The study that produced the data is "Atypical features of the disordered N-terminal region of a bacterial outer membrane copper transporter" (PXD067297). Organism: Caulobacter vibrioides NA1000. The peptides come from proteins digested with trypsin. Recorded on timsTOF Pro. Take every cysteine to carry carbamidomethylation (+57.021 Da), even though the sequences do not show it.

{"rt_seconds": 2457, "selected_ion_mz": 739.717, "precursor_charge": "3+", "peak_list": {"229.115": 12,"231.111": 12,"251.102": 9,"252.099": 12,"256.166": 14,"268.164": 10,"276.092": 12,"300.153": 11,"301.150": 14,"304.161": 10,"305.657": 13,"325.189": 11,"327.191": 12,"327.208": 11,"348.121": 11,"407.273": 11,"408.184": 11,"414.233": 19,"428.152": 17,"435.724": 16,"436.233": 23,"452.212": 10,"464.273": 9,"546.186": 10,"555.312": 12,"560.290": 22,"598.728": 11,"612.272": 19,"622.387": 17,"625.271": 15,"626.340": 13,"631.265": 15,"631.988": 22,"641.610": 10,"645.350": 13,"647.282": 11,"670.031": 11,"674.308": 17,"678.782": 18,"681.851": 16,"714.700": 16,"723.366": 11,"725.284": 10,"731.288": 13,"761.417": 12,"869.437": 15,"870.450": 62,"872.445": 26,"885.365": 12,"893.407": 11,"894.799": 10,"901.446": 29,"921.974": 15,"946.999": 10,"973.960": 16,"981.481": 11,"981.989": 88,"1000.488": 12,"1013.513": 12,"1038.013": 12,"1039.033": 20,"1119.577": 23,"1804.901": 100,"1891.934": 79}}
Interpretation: AAIASPTTAAIIVEPVQGEGGAR + a potassium ion in place of a proton (+37.956 Da) (site open)
ID confidence: 25%
Other candidates: something unlisted (confidence 75%)
Measured neutral mass: 2216.129 Da
Ions assigned: b3 256.166, b4 327.208, b5 414.233, y9++ 435.724, y13++ 681.851, y9 870.450, y20++ 981.481, y21++ 1038.013